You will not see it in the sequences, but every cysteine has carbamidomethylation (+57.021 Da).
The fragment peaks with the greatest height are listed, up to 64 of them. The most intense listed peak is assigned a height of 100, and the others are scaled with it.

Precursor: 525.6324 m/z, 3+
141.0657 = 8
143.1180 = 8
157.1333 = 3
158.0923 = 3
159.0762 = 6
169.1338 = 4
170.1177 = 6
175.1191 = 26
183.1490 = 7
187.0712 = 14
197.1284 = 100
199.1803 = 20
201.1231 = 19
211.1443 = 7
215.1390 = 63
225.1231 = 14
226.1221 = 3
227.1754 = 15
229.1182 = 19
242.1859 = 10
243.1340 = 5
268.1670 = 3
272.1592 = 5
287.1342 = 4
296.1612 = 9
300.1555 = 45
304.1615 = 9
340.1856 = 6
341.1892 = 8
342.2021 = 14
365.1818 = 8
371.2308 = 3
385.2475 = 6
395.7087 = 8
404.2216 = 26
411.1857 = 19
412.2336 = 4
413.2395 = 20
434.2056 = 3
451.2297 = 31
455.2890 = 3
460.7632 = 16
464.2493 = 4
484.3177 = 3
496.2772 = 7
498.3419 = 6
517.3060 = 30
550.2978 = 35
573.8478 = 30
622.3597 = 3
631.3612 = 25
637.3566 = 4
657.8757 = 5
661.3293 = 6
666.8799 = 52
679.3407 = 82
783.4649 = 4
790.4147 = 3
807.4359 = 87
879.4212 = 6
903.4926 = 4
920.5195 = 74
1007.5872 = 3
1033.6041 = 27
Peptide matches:
#1 EIADILLKEVFER: 99%
Precursor error: +2.4 ppm
Explained intensity: 80%
Bond coverage: 11 of 12
Assignments:
158.09 y1-NH3
159.08 int. AD-CO
175.12 y1
187.07 int. AD
199.18 int. IL-CO
201.12 int. DI-CO
215.14 a2
225.12 b2-H2O
227.18 int. IL
229.12 int. DI
242.19 int. LK
243.13 b2
287.13 y2-NH3
296.16 b3-H2O
300.16 int. IAD
304.16 y2
342.20 int. DIL
371.23 int. LKE
395.71 y6-NH3^2
404.22 y6^2
411.19 b4-H2O
413.24 int. IADI
434.21 y3-NH3
451.23 y3
455.29 int. DILL
460.76 y7^2
517.31 y8^2
550.30 y4
573.85 y9^2
622.36 y10-H2O^2
631.36 y10^2
637.36 b6-H2O
657.88 y11-H2O^2
661.33 y5-H2O
666.88 y11^2
679.34 y5
790.41 y6-NH3
807.44 y6
903.49 y7-NH3
920.52 y7
1033.60 y8

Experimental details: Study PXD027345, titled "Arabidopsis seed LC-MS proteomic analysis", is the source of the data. The sample originates from Arabidopsis thaliana. Sample conditions: strain: Columbia-0; material: germinating seeds; genotype: wild type; extract: total protein, chloroform/methanol precipitation, tryptic digest. Protein cleavage by trypsin. Instrument and fragmentation method: Q Exactive HF, HCD.